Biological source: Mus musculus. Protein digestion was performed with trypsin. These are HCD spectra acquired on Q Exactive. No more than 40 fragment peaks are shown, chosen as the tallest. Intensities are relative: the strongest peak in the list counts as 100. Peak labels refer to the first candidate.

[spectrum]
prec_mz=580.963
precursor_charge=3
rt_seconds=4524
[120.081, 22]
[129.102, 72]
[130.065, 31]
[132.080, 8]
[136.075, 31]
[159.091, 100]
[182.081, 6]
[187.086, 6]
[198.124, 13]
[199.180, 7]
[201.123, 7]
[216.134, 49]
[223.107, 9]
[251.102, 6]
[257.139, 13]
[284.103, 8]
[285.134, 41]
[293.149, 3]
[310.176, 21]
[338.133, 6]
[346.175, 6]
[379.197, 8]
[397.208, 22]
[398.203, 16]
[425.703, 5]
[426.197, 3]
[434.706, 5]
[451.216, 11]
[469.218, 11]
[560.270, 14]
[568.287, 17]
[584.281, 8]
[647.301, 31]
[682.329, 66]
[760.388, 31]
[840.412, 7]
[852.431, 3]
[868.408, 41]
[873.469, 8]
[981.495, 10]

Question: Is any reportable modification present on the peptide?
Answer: No, nothing to report.

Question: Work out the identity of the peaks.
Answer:
mz,ion
182.081,y1
310.176,y2
397.208,y3
560.270,y4
647.301,y5
760.388,y6
873.469,y7
285.134,b2
469.218,b4
568.287,b5
682.329,b6
868.408,b7
434.706,b7++
981.495,b8
293.149,y2-NH3
379.197,y3-H2O
425.703,b7-H2O++
426.197,b7-NH3++
257.139,a2
840.412,a7
198.124,internal SK-H2O
201.123,internal IS
216.134,internal SK
223.107,internal SY-CO
251.102,internal SY
338.133,internal SYS
398.203,internal PSVN
451.216,internal ISYS
584.281,internal PSVNW
120.081,imm F
136.075,imm Y
159.091,imm W

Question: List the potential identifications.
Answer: HFPSVNWLISYSKY
Probability: 99%